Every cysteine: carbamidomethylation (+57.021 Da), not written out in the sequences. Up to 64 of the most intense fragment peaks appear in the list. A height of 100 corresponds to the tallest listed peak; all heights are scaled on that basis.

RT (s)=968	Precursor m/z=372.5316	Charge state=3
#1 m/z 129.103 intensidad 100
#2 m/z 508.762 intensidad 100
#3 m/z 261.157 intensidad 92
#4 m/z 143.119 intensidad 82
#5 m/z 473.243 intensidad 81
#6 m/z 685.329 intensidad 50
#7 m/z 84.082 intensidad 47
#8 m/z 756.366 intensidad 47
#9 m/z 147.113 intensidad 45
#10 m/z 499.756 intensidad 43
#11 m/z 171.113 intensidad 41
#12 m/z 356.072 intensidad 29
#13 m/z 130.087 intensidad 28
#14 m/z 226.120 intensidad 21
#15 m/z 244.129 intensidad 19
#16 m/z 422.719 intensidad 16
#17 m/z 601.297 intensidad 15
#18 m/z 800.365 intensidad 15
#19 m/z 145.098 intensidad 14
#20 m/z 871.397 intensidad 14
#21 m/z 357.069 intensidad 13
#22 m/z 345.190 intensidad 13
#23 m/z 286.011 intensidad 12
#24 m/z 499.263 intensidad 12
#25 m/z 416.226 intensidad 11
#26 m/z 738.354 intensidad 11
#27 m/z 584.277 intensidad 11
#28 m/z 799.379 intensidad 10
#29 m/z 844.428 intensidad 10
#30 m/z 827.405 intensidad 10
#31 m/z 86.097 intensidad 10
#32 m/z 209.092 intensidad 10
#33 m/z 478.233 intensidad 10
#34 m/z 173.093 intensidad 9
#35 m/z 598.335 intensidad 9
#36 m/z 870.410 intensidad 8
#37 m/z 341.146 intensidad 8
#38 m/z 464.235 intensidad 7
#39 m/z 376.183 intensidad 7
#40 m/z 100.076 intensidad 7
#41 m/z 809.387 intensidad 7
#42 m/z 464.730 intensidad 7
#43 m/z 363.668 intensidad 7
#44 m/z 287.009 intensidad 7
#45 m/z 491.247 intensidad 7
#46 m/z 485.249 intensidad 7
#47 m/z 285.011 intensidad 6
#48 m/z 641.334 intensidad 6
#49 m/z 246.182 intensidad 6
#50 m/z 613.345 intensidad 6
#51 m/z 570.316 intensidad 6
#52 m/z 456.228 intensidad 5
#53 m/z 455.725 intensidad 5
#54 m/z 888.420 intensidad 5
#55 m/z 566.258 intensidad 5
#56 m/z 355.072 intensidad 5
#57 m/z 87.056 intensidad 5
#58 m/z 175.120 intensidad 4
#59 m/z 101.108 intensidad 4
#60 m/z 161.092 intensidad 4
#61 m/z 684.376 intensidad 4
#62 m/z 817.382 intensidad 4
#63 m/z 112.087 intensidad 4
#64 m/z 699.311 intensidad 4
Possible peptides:
  VATSRPQDNK	firm, 99%
Elemental formula: C45H78N16O17; Precursor mass error: -0.1 ppm; Intensity explained: 68%; Bond coverage: 7 of 9; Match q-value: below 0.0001; Observed mass: 1114.573 Da; Order not shown by the fragments: S4-R5, P6-Q7
Peak annotations: 147.113 y1 | 261.157 y2 | 376.183 y3 | 601.297 y5 | 844.428 y7 | 422.719 y7²⁺ | 473.243 y8²⁺ | 508.762 y9²⁺ | 171.113 b2 | 129.103 y1-H2O | 130.087 y1-NH3 | 244.129 y2-NH3 | 827.405 y7-NH3 | 464.235 y8-H2O²⁺ | 464.730 y8-NH3²⁺ | 499.756 y9-H2O²⁺ | 143.119 a2 | 145.098 internal AT-CO | 173.093 internal AT | 226.120 internal PQ | 341.146 internal PQD | 345.190 internal TSR | 416.226 internal ATSR | 84.082 Imm-K-NH3 | 87.056 Imm-N | 101.108 Imm-K | 112.087 Imm-R-NH3

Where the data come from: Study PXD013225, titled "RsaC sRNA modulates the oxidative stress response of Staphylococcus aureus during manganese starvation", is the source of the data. Derived from Staphylococcus aureus. Conditions of this sample: material: cytoplasmic proteins; method: label-free nanoLC-MS/MS. Proteins were proteolysed with trypsin.